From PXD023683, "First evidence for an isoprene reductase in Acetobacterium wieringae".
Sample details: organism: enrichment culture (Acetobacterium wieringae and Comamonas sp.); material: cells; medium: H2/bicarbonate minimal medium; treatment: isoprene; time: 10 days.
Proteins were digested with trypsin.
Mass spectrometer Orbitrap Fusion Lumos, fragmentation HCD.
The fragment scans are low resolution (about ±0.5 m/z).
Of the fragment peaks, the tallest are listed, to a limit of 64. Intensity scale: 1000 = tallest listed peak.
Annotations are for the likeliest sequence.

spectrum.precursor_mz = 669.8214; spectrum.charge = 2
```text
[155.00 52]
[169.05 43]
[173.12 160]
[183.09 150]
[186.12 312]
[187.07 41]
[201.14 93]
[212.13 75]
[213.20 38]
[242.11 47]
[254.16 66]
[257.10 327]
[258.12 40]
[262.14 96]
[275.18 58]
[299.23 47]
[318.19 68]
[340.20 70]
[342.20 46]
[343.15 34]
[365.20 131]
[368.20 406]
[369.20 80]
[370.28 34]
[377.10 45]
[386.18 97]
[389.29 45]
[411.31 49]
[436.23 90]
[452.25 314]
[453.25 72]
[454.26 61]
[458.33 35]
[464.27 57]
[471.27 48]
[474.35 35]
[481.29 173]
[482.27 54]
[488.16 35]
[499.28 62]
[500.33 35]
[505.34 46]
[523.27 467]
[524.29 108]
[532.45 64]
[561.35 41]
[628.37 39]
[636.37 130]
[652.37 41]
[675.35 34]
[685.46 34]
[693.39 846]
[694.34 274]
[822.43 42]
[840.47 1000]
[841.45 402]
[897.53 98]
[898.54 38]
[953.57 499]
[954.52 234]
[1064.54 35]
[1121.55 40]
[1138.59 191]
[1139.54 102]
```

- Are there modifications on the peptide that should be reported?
  None to report.

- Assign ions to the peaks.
  262.14 = y2 +DK, 365.20 = y3 +C, 452.25 = y4 +S, 523.27 = y5 +A, 636.37 = y6 +I, 693.39 = y7 +G, 840.47 = y8 +F, 953.57 = y9 +L, 1138.59 = y11 +GQ, 201.14 = b2 +EA, 258.12 = b3 +G, 386.18 = b4 +Q, 499.28 = b5 +L, 505.34 = y5-H2O, 822.43 = y8-H2O, 1064.54 = y10-NH3, 1121.55 = y11-NH3, 183.09 = b2-H2O, 368.20 = b4-H2O, 481.29 = b5-H2O, 628.37 = b6-H2O, 685.46 = b7-H2O, 173.12 = a2, 471.27 = a5, 453.25 = y4 13C, 524.29 = y5 13C, 694.34 = y7 13C, 841.45 = y8 13C, 954.52 = y9 13C, 1139.54 = y11 13C

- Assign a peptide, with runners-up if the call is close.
  1. EAGQLFGIASCDK	almost certain

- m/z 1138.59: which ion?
  Identity of m/z 1138.59: y11 - the last 11 residues (GQLFGIASCDK), charge 1+.

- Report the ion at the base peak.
  m/z 840.47: y8, the last 8 residues (FGIASCDK), charge 1+.

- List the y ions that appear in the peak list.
  y2, y3, y4, y5, y6, y7, y8, y9 and y11.